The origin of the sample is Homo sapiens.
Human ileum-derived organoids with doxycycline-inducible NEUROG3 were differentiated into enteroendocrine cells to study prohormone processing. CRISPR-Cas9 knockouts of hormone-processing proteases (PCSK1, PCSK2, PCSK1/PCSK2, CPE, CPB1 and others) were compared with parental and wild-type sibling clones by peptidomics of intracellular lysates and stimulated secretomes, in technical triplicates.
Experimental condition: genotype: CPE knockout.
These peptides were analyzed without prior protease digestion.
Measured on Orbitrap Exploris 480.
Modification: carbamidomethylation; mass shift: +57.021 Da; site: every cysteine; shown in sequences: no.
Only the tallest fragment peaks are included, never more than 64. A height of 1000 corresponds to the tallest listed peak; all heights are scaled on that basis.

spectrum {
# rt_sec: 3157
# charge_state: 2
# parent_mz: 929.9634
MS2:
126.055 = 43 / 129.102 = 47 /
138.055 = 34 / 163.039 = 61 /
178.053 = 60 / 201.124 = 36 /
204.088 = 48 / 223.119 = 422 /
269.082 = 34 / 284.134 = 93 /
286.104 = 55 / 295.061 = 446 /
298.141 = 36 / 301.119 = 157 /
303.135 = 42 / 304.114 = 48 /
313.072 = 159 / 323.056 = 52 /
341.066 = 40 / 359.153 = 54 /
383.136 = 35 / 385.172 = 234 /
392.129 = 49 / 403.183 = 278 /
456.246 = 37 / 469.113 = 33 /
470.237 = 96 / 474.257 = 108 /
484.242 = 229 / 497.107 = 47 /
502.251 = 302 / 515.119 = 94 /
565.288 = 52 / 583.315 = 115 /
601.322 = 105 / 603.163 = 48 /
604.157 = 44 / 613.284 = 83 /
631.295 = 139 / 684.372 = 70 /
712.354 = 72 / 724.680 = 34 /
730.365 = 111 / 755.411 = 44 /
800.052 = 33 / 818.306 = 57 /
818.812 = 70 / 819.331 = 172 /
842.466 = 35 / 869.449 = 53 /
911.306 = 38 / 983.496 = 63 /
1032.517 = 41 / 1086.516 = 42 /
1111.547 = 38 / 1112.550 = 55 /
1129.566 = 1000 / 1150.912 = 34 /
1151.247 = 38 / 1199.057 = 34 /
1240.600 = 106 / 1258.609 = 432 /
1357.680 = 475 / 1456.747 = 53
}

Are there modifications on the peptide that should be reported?
No modification to report.

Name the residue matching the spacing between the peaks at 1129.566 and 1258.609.
For a gap of 129.043, the match is glutamate (E), with residue mass 129.043.

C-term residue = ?
Q = glutamine.

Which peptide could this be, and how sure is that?
VSDTVVEPYNATLSVHQ (confidence 99%)

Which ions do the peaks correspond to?
201.124 = TV internal, 284.134 = y2, 286.104 = SDT-H2O internal, 304.114 = SDT internal, 385.172 = b4-H2O, 403.183 = b4, 470.237 = y4, 474.257 = a5, 484.242 = b5-H2O, 502.251 = b5, 565.288 = y10(2+), 601.322 = b6, 684.372 = y6, 712.354 = b7-H2O, 730.365 = b7, 755.411 = y7, 869.449 = y8, 1032.517 = y9, 1086.516 = b10-H2O, 1111.547 = y10-H2O, 1112.550 = y10-NH3, 1129.566 = y10, 1240.600 = y11-H2O, 1258.609 = y11, 1357.680 = y12, 1456.747 = y13

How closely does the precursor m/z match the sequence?
The theoretical value, m/z 929.9627, yields a relative error of +0.7 ppm.

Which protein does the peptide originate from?
Tubulin beta-4A chain (TUBB4A, P04350), residues 175 to 191; it is shared, with other genes numbering 7.

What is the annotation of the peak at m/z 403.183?
m/z: 403.183 | Ion: b4 | Description: the first 4 residues (VSDT), charge 1+

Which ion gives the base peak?
The annotation at m/z 1129.566 is y10, which stands for the last 10 residues (PYNATLSVHQ), charge 1+.